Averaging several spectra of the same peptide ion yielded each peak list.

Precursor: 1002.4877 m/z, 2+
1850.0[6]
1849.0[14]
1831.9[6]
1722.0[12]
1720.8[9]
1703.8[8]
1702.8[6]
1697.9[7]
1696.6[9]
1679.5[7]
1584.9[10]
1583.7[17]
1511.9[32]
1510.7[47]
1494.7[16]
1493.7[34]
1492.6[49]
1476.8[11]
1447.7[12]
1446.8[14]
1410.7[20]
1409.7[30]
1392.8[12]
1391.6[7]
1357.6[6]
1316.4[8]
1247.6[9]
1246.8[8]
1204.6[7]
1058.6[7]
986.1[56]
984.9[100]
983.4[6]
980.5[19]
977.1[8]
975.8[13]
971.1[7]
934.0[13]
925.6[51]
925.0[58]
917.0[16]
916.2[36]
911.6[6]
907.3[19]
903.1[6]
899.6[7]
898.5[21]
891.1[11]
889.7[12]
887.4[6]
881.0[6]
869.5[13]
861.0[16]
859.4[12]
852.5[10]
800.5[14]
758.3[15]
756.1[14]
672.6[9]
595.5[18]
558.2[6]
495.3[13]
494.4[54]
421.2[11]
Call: HAVIHNQSNGSTYTPLQH (prob. 99%)
PTMs: none
Theoretical neutral mass: 2002.9609 Da
Bond coverage: 14 of 17
Protein match: 2-oxoglutarate dehydrogenase E1 component (sucA, P0AFG3)
Position in protein: 627-644
Species: Escherichia coli
Order not fixed by the main ion series: V3-I4, N9-G10, P15-L16
Annotated peaks: 925.0 is b17++ or y17-H2O++; 494.4 is y4+; 1510.7 is b14+; 1409.7 is b13+; 898.5 is y16++; 1410.7 is b13+ isotope; 595.5 is y5+; 1583.7 is y14+; 861.0 is b16++; 758.3 is y6+; 1446.8 is y13+; 756.1 is b14++; 1849.0 is b17+; 800.5 is b7+; 869.5 is b8-H2O+; 495.3 is y4+ isotope; 934.0 is y17++; 1447.7 is y13+ isotope; 859.4 is y7+; 889.7 is y16-H2O++; 1392.8 is b13-NH3+; 421.2 is b4+; 1720.8 is b16+; 672.6 is b6+; 1703.8 is b16-NH3+; 1246.8 is b12+; 1204.6 is y11+; 1391.6 is b13-H2O+; 1058.6 is b10+; 558.2 is b5+; 1831.9 is b17-NH3+; 983.4 is b9-H2O+; 1702.8 is b16-H2O+; 887.4 is b8+

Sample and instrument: Sample from Escherichia coli. Spectra were acquired by CID fragmentation. Fragments were measured at unit resolution, so match them within 0.5 m/z.